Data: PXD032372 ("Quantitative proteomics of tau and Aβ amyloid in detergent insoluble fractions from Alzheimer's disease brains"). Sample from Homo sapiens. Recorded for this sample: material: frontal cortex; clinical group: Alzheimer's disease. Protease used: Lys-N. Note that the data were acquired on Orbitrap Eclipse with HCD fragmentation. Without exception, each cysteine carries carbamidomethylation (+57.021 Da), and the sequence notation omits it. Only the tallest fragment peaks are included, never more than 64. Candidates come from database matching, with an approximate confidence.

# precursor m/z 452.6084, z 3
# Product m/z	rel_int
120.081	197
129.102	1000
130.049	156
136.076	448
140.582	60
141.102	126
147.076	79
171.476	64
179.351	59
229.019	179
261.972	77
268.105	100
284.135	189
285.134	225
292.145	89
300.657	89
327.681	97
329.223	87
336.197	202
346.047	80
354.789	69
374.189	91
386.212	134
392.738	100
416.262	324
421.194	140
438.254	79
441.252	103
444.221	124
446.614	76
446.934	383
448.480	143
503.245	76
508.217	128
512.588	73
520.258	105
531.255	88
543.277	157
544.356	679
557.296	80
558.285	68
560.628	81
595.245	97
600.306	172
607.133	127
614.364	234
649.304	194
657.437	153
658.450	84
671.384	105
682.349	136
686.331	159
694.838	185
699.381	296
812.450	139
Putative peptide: KARDEVIKQLR
Certainty: very high, 99%
Next best: none
Modifications: none
Mass error: -0.8 ppm
Species: Homo sapiens
Residues the ladder does not order: A2-E5, Q9-R11
Peak assignments:
b5-NH3(2+)	292.145
b5(2+)	300.657
y5(2+)	329.223
y3	416.262
precursor-H2O(3+)	446.614
precursor-NH3(3+)	446.934
y4	544.356
b5	600.306
y10(2+)	614.364
y5	657.437
a6	671.384
b6-NH3	682.349
b6	699.381
b7	812.450